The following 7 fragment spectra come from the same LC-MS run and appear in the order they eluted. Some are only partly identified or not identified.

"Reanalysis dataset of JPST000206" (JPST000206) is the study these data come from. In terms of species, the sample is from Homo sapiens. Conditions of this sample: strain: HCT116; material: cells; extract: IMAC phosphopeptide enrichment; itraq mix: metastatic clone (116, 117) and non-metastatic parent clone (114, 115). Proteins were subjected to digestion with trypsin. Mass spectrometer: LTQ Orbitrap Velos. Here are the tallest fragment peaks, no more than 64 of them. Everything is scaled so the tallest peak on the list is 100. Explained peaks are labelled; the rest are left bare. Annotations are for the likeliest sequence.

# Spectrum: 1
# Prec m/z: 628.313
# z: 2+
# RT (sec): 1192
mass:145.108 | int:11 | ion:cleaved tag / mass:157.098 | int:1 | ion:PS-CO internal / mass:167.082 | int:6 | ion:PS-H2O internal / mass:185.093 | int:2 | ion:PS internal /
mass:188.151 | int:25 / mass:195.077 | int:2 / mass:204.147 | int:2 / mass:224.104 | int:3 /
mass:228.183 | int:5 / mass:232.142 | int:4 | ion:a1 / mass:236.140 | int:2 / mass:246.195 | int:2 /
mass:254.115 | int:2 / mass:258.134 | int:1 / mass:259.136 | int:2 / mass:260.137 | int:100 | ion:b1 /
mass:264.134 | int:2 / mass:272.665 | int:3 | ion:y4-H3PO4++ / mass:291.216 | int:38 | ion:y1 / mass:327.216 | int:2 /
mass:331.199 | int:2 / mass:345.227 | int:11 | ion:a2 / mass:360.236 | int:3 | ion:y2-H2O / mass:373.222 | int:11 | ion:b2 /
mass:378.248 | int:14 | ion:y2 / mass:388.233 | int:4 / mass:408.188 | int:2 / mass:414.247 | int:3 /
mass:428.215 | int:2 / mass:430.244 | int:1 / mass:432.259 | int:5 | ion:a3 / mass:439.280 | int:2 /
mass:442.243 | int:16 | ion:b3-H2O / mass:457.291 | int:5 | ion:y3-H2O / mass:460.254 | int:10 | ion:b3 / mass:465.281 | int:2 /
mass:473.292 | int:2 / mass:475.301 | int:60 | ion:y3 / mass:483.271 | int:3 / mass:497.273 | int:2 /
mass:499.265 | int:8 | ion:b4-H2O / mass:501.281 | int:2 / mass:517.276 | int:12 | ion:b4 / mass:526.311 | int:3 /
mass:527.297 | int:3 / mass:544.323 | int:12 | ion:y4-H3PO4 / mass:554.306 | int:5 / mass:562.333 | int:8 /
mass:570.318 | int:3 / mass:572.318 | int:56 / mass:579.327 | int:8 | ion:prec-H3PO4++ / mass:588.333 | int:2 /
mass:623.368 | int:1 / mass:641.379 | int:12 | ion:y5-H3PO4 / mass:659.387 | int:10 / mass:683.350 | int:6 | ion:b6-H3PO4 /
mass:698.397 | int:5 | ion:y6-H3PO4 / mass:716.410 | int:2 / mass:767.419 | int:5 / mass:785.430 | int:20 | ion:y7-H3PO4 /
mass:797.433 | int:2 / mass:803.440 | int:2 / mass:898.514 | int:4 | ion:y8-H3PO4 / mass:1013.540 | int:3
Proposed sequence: [iTRAQ4plex]-DISGPS[Phospho]PSK[iTRAQ4plex], 90% / [iTRAQ4plex]-DIS[Phospho]GPSPSK[iTRAQ4plex], 5%
Same sequence; the site is what is uncertain.
Source protein: Methylthioribulose-1-phosphate dehydratase (APIP, Q96GX9); Location: 82-90; Observed mass: 1254.611 Da

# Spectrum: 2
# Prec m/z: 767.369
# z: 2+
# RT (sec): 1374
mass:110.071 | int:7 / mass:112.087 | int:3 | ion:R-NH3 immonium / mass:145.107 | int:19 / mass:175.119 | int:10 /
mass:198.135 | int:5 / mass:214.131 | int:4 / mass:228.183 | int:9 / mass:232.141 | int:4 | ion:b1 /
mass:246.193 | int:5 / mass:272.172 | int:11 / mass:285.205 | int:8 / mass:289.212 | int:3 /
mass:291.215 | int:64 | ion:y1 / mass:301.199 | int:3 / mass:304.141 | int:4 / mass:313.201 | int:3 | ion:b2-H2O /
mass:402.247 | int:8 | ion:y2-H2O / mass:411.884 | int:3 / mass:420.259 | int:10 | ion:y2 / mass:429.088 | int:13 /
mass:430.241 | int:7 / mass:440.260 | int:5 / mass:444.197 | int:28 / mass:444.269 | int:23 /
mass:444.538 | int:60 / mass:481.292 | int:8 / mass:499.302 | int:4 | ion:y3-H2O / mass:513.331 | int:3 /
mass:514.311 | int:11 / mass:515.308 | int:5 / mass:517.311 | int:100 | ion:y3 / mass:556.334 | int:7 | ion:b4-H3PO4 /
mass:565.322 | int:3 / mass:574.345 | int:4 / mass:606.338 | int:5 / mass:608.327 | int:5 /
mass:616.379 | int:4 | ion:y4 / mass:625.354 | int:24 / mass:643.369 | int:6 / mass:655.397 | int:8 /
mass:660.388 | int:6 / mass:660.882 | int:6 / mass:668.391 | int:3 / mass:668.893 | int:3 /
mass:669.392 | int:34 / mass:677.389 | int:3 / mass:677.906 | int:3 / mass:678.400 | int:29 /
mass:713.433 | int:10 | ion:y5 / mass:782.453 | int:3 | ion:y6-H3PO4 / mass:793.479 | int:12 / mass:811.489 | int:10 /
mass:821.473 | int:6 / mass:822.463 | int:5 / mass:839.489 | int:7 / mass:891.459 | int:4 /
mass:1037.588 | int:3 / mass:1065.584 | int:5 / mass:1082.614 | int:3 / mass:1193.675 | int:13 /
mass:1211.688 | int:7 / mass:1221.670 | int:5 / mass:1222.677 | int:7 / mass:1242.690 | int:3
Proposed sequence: [iTRAQ4plex]-SVS[Phospho]RS[Phospho]PVPEK[iTRAQ4plex], 70% / [iTRAQ4plex]-S[Phospho]VSRS[Phospho]PVPEK[iTRAQ4plex], 30%
Same sequence; the site is what is uncertain.
Source protein: Serine/arginine-rich splicing factor 5 (SRSF5, Q13243); Location: 229-238; Observed mass: 1532.723 Da

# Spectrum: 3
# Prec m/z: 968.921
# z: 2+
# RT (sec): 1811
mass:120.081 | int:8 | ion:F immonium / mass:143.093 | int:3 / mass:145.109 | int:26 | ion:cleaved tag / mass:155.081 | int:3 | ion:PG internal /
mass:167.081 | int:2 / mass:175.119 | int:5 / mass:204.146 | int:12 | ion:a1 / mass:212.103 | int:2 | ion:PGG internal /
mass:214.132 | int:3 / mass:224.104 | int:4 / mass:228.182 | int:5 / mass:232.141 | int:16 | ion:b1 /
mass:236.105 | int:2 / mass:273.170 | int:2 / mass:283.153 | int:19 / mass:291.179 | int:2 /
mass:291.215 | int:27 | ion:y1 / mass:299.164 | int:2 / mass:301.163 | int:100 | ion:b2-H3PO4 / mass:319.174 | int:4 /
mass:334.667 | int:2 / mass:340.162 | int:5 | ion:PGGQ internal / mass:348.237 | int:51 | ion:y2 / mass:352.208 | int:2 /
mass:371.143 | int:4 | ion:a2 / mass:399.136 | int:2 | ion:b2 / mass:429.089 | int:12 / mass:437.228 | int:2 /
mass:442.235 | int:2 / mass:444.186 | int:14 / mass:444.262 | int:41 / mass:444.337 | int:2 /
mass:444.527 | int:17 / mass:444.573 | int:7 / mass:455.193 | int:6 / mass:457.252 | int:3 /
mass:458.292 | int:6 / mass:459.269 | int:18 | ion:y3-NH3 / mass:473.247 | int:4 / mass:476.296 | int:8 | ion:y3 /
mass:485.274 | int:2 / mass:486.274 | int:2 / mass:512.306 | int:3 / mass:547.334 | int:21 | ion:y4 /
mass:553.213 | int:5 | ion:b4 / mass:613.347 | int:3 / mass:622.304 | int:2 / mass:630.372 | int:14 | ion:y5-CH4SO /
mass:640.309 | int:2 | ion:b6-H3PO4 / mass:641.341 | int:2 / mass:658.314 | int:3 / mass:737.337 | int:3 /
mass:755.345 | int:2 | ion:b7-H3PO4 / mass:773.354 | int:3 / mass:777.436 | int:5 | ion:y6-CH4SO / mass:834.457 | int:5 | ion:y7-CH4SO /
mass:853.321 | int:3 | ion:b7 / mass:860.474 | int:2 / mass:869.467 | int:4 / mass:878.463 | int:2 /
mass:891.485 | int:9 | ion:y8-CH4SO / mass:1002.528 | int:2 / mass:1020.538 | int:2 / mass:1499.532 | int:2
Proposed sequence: [iTRAQ4plex]-SS[Phospho]PGGQDEGGFM[Oxidation]AQGK[iTRAQ4plex], 98%
Source protein: Paxillin (PXN, P49023); Location: 302-317; Observed mass: 1935.827 Da

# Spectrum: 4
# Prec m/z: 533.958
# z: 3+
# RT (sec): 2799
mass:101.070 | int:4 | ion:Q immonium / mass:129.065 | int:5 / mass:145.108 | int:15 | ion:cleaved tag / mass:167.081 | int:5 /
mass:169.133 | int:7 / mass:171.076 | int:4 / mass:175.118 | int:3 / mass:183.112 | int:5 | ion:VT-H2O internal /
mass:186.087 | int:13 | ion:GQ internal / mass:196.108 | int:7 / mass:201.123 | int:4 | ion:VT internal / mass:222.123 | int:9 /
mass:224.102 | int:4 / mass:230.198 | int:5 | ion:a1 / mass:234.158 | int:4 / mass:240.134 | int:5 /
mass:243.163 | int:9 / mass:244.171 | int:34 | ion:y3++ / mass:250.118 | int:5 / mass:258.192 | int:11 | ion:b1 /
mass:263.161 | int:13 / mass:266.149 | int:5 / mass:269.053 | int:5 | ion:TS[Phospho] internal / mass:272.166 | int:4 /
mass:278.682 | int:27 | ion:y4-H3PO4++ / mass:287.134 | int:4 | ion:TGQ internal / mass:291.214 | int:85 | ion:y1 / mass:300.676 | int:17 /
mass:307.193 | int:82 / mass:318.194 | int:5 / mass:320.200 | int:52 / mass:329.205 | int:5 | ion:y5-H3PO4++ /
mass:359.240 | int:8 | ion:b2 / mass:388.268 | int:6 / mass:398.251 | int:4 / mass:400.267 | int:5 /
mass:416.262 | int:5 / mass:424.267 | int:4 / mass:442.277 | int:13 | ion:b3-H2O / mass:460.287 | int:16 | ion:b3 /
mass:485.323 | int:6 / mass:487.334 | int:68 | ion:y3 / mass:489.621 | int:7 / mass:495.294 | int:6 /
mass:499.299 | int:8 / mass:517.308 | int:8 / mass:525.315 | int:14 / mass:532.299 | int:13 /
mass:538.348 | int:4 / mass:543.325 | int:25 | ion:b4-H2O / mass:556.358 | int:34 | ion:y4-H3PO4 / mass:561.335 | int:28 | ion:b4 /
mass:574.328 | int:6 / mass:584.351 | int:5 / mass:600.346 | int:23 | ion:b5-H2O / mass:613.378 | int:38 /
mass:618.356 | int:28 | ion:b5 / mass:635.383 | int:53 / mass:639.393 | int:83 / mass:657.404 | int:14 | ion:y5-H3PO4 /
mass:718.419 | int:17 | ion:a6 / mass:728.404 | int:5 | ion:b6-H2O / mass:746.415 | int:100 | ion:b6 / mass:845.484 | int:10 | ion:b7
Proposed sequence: [iTRAQ4plex]-LTTTGQVTS[Phospho]PVK[iTRAQ4plex], 99%
Source protein: DNA ligase 3 (LIG3, P49916); Location: 202-213; Observed mass: 1598.852 Da

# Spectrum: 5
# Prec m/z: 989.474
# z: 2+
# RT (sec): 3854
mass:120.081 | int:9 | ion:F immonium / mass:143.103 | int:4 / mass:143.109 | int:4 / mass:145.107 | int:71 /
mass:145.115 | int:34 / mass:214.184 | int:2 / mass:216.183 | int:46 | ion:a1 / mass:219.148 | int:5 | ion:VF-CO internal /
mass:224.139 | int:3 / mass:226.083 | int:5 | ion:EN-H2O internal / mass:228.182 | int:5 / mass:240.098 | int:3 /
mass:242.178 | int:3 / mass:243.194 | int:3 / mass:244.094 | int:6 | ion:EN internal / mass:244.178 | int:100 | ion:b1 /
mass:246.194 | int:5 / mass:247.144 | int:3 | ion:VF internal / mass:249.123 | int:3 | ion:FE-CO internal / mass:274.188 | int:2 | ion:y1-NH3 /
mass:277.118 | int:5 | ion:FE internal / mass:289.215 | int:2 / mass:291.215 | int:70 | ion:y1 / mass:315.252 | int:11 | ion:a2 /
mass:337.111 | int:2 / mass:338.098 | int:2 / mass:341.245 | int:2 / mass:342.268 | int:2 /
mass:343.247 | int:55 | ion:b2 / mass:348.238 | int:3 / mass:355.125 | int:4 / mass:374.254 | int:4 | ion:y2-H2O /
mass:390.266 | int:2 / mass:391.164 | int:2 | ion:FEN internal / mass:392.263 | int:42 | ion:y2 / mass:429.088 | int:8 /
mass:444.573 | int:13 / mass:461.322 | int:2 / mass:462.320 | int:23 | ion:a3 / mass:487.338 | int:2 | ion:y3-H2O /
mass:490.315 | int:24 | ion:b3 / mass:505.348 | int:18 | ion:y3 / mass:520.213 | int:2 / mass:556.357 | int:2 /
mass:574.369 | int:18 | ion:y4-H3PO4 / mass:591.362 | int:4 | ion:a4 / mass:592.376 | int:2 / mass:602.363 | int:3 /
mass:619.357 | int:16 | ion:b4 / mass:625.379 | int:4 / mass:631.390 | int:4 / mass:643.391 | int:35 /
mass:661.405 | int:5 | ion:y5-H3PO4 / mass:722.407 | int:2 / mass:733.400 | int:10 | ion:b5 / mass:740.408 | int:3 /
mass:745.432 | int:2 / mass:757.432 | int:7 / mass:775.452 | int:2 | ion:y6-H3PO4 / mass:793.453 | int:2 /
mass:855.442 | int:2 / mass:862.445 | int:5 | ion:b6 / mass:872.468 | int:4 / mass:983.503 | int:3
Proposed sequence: [iTRAQ4plex]-VVFENEQDNSS[Phospho]LTK[iTRAQ4plex], 65% / [iTRAQ4plex]-VVFENEQDNS[Phospho]SLTK[iTRAQ4plex], 35%
Same sequence; the site is what is uncertain.
Source protein: Bridge-like lipid transfer protein family member 1 (BLTP1, Q2LD37); Location: 2745-2758; Observed mass: 1976.933 Da

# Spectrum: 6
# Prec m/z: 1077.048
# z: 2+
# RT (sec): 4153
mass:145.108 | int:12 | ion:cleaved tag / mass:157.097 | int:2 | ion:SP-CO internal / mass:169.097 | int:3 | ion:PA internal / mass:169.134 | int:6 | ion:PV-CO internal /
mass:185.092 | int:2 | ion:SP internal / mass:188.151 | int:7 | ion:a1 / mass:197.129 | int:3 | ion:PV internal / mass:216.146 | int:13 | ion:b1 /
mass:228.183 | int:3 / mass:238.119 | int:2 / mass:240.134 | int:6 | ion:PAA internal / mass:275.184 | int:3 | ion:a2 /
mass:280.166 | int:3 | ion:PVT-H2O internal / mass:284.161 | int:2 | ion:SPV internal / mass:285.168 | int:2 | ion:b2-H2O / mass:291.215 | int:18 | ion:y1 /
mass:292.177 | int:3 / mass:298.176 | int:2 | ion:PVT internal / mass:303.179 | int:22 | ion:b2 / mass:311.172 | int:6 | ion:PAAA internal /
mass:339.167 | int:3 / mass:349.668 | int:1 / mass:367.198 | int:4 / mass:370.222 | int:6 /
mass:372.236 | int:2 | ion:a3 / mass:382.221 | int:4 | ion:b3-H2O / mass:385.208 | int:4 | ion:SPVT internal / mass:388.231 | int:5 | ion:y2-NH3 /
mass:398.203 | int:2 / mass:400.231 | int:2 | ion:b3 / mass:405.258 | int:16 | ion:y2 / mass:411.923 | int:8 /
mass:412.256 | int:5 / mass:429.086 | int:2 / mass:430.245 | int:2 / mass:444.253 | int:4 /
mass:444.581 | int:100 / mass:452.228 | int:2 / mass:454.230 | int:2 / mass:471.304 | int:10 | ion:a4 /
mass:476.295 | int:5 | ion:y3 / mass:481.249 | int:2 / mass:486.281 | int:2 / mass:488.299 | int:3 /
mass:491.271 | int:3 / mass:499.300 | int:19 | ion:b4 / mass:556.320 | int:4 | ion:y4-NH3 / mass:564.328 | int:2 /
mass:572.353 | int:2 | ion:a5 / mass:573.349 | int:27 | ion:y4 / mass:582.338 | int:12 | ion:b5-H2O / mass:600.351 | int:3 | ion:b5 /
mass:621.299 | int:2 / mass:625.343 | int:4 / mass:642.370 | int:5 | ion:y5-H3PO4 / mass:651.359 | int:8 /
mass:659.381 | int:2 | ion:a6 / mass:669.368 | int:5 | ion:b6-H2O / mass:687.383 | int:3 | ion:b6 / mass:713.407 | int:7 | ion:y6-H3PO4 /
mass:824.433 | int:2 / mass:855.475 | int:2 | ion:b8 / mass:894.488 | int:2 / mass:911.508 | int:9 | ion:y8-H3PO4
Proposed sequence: [iTRAQ4plex]-ASPVTSPAAAFPTAS[Phospho]PANK[iTRAQ4plex], 98%
Source protein: Bromodomain adjacent to zinc finger domain protein 2A (BAZ2A, Q9UIF9); Location: 495-513; Observed mass: 2152.081 Da

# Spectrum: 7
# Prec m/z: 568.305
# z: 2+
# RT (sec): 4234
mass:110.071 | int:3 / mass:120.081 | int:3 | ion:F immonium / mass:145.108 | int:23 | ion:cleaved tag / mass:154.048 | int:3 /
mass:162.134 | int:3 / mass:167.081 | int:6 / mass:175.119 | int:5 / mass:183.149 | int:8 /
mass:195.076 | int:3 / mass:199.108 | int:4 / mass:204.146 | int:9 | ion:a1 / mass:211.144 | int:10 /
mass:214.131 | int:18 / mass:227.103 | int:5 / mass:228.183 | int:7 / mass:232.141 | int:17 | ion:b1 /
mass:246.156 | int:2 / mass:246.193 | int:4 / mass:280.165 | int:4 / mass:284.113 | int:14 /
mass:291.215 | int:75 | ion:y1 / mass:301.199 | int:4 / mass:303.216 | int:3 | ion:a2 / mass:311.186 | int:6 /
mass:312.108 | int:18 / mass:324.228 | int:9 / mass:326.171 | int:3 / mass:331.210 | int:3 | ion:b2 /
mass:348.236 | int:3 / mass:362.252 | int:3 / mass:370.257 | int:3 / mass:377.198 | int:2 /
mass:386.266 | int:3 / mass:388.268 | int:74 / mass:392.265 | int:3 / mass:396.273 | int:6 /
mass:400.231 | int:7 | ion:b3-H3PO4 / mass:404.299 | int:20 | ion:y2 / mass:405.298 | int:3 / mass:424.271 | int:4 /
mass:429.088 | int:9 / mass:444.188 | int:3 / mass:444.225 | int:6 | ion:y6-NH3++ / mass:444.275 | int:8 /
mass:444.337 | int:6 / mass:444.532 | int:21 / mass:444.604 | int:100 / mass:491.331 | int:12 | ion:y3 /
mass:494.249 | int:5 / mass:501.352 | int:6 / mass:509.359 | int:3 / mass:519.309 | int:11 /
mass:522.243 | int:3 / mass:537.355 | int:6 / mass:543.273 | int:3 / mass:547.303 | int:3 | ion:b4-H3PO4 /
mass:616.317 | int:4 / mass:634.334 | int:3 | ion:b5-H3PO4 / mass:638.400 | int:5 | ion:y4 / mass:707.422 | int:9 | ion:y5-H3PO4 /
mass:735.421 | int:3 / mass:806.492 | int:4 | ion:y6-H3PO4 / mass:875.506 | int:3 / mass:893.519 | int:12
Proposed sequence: [iTRAQ4plex]-SVS[Phospho]FSLK[iTRAQ4plex], 99%
Source protein: Origin recognition complex subunit 2 (ORC2, Q13416); Location: 120-126; Observed mass: 1134.595 Da